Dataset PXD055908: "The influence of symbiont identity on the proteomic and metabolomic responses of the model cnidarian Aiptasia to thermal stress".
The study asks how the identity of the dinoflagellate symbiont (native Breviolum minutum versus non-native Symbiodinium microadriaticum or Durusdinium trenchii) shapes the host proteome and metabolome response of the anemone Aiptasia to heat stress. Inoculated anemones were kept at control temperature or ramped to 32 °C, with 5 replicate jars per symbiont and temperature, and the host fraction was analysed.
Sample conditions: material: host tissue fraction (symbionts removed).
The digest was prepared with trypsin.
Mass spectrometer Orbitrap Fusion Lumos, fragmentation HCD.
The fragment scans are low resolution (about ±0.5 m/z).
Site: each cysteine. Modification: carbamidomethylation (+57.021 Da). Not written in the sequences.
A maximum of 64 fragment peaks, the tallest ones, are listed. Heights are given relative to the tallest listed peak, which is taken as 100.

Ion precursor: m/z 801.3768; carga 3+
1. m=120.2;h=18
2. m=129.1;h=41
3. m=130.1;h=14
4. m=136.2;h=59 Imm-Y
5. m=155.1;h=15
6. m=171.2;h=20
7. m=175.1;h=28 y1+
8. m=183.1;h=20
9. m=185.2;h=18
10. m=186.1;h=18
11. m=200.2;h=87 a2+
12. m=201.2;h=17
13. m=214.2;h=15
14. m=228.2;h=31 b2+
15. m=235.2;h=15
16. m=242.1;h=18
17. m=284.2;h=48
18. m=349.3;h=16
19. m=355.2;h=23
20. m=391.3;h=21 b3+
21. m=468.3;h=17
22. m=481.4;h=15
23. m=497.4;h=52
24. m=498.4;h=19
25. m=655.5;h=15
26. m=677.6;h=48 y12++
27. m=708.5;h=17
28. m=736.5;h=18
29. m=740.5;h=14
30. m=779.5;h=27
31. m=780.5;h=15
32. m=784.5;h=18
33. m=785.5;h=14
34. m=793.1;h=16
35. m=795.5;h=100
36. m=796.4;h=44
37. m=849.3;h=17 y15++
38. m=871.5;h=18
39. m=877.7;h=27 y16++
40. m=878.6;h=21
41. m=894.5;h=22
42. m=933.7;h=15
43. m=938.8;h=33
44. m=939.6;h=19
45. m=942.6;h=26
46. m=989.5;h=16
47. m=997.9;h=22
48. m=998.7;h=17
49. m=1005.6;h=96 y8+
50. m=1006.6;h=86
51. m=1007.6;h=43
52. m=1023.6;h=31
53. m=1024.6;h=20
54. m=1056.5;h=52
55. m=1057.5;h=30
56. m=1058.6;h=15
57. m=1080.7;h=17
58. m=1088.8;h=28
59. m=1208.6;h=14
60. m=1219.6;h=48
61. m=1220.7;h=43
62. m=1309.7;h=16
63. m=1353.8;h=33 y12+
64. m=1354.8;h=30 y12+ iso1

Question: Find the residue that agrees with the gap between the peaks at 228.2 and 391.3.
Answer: The gap equals 163.1 and corresponds to tyrosine (Y), which has a residue mass of 163.1.

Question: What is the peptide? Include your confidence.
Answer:
1. NLYEEGQNTPGGHPIPYCSIR 99%

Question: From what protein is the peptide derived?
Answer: FAD-binding PCMH-type domain-containing protein (A0A913YFG6), residues 915 to 935.

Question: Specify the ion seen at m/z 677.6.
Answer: The m/z 677.6 peak is y12++, meaning the last 12 residues (PGGHPIPYCSIR), charge 2+.